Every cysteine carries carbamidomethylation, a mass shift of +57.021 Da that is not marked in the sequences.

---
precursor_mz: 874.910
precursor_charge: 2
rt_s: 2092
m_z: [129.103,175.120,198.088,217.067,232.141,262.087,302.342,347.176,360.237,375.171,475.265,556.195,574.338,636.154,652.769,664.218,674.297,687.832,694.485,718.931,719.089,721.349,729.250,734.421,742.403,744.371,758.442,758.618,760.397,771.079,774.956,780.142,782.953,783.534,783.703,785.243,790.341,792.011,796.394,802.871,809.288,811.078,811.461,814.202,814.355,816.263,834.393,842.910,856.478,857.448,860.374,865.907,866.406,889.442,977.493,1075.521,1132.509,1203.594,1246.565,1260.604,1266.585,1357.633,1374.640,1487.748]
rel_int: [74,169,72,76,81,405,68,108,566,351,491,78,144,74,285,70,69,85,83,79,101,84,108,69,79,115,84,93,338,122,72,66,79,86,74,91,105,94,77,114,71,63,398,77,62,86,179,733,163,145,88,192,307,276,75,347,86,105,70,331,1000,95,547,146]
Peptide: M(+15.99)NINGQWEGEVN(+0.98)GRK, probability 99%
Modified residues: oxidation on M1 and deamidation on N12
Elemental formula: C72H113N23O26S
Monoisotopic mass: 1747.7948 Da
Explained intensity: 54%
Protein match: Crk-like protein (CRKL, P46109)
Protein positions: 269-283
Order taken from the database: M1-N2, G9-E10, G13-K15
Peak labels:
mz,ion
360.237,y(3)
475.265,y(4)
574.338,y(5)
760.397,y(7)
889.442,y(8)
1075.521,y(9)
1203.594,y(10)
1260.604,y(11)
1374.640,y(12)
687.832,y(12)(2+)
1487.748,y(13)
744.371,y(13)(2+)
262.087,b(2)
375.171,b(3)
674.297,b(6)
860.374,b(7)
129.103,y(1)-H2O
1357.633,y(12)-NH3
198.088,b(2)-CH4SO
347.176,a(3)
842.910,precursor-CH4SO(2+)
865.907,precursor-H2O(2+)
866.406,precursor-NH3(2+)

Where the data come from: This one is from Homo sapiens. Recorded for this sample: strain: HEK293T; material: cells; genotype: overexpression of Flag-tagged human RIPK1; treatment: anti-Flag pull-down of Flag-RIPK1; extract: anti-Flag immunoprecipitate, in-gel tryptic digest. For digestion, trypsin was used. Fragmentation: HCD; instrument: Orbitrap Fusion.